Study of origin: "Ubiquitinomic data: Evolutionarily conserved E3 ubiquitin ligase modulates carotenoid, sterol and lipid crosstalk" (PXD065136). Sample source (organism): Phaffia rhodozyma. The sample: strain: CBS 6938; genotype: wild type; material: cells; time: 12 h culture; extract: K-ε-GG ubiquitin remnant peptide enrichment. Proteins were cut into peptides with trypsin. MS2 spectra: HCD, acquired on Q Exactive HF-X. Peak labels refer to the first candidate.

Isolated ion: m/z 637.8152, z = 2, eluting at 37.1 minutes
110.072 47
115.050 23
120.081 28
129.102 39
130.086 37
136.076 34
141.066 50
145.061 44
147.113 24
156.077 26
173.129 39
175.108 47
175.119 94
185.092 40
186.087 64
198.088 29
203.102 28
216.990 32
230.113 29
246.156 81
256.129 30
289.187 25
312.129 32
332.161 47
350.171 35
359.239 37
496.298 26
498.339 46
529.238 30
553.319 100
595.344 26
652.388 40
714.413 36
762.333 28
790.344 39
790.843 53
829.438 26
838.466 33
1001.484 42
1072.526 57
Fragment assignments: 175.108 -> a2, 175.119 -> y1, 185.092 -> b2-H2O, 203.102 -> b2, 230.113 -> internal-TAG, 256.129 -> b3-H2O, 498.339 -> y4, 714.413 -> y6, 829.438 -> y7, 1001.484 -> y9, 1072.526 -> y10
Suggested sequence: TTAGDDSEPILR (prob. 99%)
Calculated mass: 1273.6150 Da | Precursor error: +0.7 ppm | Explained intensity: 29% | Backbone bonds with an ion: 6 of 11 | Protein match: RNA helicase (A0A0F7SGI6) | Species: Phaffia rhodozyma | Observed mass: 1273.616 Da